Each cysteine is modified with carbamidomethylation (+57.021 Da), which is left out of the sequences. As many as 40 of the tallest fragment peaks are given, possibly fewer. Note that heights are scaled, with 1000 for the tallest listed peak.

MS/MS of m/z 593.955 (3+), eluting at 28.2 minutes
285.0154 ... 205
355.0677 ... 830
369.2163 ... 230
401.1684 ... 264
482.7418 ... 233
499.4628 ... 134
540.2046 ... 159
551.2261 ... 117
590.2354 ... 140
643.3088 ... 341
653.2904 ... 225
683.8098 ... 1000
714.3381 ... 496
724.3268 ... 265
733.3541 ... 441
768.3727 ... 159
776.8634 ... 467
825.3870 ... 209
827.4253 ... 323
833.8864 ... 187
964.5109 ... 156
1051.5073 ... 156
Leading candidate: LNSVGEESHLAIETSGH, near certain, 99%
Molecular formula: C74H118N22O29
Calculated mass: 1778.8435 Da
Intensity explained: 57%
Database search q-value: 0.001
Specificity: one end was not made by the enzyme
Order taken from the database: G5-E7, I12-H17
Identified fragments: 482.7418 -> y9(2+), 643.3088 -> y6, 683.8098 -> y13(2+), 714.3381 -> y7, 733.3541 -> y14(2+), 776.8634 -> y15(2+), 825.3870 -> y16-NH3(2+), 827.4253 -> y8, 833.8864 -> y16(2+), 1051.5073 -> y10

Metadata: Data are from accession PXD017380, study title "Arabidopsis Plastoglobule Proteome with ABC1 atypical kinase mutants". This one is from Arabidopsis thaliana. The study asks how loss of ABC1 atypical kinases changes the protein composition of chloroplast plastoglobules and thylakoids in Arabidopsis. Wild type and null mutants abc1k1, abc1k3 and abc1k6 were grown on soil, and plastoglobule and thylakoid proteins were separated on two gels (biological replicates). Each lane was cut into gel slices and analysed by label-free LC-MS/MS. The sample: strain: Col-0; time: 2.5 weeks growth; medium: soil, 16 hour photoperiod. Protease: trypsin. The spectra were recorded on Q Exactive.